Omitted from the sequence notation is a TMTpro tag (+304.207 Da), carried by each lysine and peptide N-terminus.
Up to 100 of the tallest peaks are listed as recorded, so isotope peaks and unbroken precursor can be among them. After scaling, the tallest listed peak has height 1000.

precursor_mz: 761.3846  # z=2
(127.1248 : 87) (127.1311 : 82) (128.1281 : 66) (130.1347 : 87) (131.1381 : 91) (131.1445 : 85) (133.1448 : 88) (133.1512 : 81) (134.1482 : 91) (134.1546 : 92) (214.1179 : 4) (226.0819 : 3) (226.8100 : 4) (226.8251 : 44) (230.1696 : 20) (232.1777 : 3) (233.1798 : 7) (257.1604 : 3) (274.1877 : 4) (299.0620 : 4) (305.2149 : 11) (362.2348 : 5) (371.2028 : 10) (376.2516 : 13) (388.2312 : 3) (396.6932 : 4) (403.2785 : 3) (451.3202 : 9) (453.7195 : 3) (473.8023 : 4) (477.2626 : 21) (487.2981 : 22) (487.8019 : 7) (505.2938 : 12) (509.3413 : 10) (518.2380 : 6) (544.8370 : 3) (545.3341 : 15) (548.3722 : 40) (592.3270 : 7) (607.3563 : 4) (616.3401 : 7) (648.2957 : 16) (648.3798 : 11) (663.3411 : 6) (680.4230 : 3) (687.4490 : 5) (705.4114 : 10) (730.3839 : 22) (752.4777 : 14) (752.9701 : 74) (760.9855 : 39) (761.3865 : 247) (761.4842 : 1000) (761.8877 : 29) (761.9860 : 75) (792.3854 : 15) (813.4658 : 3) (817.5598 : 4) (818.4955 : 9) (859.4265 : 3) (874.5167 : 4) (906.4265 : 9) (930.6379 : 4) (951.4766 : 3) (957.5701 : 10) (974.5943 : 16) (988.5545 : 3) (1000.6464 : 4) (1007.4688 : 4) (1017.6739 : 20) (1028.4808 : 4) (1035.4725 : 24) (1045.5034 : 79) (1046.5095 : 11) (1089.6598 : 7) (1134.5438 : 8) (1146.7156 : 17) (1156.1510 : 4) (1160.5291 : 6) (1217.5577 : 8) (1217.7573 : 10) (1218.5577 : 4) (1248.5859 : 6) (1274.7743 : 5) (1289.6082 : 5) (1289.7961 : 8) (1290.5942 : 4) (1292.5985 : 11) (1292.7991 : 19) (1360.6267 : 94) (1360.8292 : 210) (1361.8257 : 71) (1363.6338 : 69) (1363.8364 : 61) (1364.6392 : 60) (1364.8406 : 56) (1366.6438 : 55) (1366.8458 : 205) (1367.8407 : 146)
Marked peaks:
  127.1248 reporter ion
  127.1311 reporter ion
  128.1281 reporter ion
  130.1347 reporter ion
  131.1381 reporter ion
  131.1445 reporter ion
  133.1448 reporter ion
  133.1512 reporter ion
  134.1482 reporter ion
  134.1546 reporter ion
  257.1604 y2-17
  274.1877 y2
  305.2149 intact tag
  362.2348 b1
  371.2028 y3-17
  388.2312 y3
  477.2626 b2
  487.2981 y4
  616.3401 y5
  663.3411 b3
  730.3839 y6
  761.3865 precursor^2+
  761.8877 precursor^2+ isotope
  792.3854 b4
  859.4265 y7
  906.4265 b5
  1007.4688 a6
  1028.4808 y8-17
  1035.4725 b6
  1045.5034 y8
  1046.5095 y8 isotope
  1134.5438 b7
  1160.5291 y9
  1248.5859 b8
Ranking:
#1 GDWQ(deam)NEVNVR | 99%
Formula: C59[13C]7H101N17[15N]2O22; Calculated mass: 1520.7544 Da; Error: +0.2 ppm; Bond coverage: 8 of 9; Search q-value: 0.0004; Precursor neutral mass: 1520.755 Da

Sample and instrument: The digest was prepared with trypsin. Source instrument: Orbitrap Fusion Lumos.